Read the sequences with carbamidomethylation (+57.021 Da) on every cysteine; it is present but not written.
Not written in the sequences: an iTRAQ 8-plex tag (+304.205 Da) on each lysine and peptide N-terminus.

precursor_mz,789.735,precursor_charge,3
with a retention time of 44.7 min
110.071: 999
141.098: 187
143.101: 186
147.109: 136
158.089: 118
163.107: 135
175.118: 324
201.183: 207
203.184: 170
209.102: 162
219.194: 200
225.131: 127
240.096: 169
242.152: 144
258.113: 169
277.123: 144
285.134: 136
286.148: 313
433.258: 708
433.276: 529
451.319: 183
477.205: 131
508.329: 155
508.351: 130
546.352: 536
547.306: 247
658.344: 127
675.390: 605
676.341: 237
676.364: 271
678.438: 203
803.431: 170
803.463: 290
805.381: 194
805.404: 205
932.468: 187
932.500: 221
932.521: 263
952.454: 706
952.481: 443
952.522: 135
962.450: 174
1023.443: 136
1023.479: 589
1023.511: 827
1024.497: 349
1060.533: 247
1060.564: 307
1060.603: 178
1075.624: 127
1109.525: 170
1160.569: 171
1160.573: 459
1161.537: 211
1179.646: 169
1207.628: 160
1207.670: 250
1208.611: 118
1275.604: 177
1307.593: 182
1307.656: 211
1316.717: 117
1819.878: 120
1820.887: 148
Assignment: QLEQEQFHAFEEMIQR (confidence 0.90)
Mods: only the fixed ones; Theoretical neutral mass: 2366.1632 Da; Protein match: STAM-binding protein (Stambp, Q9CQ26); Location: 156-171; Species: Mus musculus; Measured neutral mass: 2366.183 Da; Order not shown by the fragments: M13-Q15
Fragment assignments:
110.071,imm H
952.454,y7
675.390,b3
1023.479,y8
546.352,b2
433.276,b1
1024.497,b14-NH3(2+)
175.118,y1
286.148,y2-NH3
1060.564,b6
803.463,b4
547.306,y4
676.341,y5
932.500,b5
805.381,y6
1160.569,y9
209.102,HA internal
1207.628,b7
1820.887,b12
242.152,IQ internal
285.134,FH internal
658.344,y5-H2O

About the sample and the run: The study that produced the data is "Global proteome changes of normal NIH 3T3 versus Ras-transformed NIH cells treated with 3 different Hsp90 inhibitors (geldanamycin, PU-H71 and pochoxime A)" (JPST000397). The biological material was derived from Mus musculus. Conditions of this sample: material: cultured fibroblast cells; time: 24 h treatment; medium: DMEM with 10% fetal bovine serum; mixed in run: normal NIH-3T3 and Ras-transformed NIH-3T3 cells treated with vehicle (DMSO), geldanamycin, PU-H71 or pochoxime A. The enzyme used for digestion was trypsin. Instrument used: TripleTOF 5600.